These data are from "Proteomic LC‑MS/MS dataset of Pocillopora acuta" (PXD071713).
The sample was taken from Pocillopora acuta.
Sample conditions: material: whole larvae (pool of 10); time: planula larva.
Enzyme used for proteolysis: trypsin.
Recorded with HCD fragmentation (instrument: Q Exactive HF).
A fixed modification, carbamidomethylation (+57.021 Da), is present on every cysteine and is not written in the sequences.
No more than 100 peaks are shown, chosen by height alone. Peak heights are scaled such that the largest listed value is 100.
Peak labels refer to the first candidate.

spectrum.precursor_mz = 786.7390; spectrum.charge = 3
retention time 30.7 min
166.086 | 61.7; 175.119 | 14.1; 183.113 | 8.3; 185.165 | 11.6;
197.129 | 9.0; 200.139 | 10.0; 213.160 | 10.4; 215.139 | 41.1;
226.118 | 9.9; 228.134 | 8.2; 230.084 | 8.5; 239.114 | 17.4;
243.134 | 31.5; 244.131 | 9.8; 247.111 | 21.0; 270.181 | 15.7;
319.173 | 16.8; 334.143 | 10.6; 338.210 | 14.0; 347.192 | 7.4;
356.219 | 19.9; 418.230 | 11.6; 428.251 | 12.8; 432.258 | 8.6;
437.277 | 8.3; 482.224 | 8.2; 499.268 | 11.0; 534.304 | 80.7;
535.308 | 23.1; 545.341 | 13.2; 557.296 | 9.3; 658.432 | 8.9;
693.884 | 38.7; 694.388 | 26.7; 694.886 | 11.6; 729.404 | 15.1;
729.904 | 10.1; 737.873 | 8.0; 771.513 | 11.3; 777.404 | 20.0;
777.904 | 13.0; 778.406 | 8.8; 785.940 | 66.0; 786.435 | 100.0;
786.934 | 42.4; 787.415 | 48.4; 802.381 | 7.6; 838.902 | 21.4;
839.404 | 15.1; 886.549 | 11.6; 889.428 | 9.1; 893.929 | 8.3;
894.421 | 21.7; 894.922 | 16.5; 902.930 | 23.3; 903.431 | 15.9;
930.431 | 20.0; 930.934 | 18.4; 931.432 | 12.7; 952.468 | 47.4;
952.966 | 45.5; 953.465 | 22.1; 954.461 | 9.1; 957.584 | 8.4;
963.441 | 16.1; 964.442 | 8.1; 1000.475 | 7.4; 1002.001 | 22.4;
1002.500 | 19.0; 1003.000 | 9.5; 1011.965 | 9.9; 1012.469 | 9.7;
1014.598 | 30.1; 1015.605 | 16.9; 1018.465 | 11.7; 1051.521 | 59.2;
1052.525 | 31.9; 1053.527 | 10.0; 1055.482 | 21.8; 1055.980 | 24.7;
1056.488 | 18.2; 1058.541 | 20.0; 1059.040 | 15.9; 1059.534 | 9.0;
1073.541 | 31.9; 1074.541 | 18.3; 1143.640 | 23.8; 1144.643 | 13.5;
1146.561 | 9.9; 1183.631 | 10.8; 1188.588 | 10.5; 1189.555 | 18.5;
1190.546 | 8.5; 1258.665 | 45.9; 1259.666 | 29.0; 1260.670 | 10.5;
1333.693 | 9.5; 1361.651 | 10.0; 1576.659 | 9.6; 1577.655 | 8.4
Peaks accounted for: y17(2+) (952.468); y17(2+) M+1 (952.966); a2 (215.139); b2 (243.134); y16(2+) (902.930); y18(2+) (1002.001); y17(2+) M+2 (953.465); y16-NH3(2+) (894.421); y15(2+) (838.902); y19(2+) (1058.541); b3 (356.219); y18(2+) M+1 (1002.500); y16-NH3(2+) M+1 (894.922); y16(2+) M+1 (903.431); y19(2+) M+1 (1059.040); y15(2+) M+1 (839.404); b3-H2O (338.210); y9 (1018.465); y4 (418.230); y12 (1361.651); y10 (1146.561); y18(2+) M+2 (1003.000); y8 (889.428); y19(2+) M+2 (1059.534); y16-H2O(2+) (893.929); b4-H2O (437.277); y13(2+) (737.873); y3 (347.192)
Best hit: EILVVQSDLSQKENDLEAAEK, near certain
Modifications: none
Bond coverage: 12 of 20
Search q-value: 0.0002
From protein: Uncharacterized protein (pdam_00001018, A0A3M6T619)
Protein positions: 900-920
Probable co-eluting peptide: LAKDEGADIILIGSR (2+, m/z 785.94): y1 (175.119); y3 (319.173); b4 (428.251); y4 (432.258); y5 (545.341); b5 (557.296); y7 (771.513); y10 (1014.598); y11 (1143.640); y12 (1258.665)